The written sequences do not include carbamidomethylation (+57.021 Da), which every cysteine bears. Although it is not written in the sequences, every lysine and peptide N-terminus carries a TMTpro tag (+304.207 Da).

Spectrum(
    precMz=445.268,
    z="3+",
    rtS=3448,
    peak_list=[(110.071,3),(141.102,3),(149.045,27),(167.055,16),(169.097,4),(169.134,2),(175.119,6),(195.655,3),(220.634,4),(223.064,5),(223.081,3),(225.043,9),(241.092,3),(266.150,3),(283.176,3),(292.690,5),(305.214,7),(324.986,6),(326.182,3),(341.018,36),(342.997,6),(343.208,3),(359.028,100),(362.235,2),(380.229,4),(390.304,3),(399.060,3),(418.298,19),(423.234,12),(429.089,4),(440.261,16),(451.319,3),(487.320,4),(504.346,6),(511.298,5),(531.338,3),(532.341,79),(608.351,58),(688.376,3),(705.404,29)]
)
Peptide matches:
- LNPPPAPPAR [almost certain]
PTMs: only the fixed ones
Chemical formula: C55[13C]7H101N15[15N]2O15
Monoisotopic mass: 1332.7839 Da
Backbone bonds with an ion: 8 of 9
Organism: Rattus norvegicus
Precursor neutral mass: 1332.782 Da
Order not fixed by the main ion series: P8-A9
Interpreted peaks: internal PA-CO at 141.102, internal PA at 169.097, y1 at 175.119, y4++ at 220.634, internal PPA at 266.150, whole tag at 305.214, y3-NH3 at 326.182, y3 at 343.208, a1 at 390.304, b1 at 418.298, y4-NH3 at 423.234, y4 at 440.261, a2 at 504.346, y5 at 511.298, b2 at 532.341, y6 at 608.351, y7-NH3 at 688.376, y7 at 705.404

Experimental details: The material is from Rattus norvegicus. The protease here was trypsin. The instrument used was Q Exactive HF.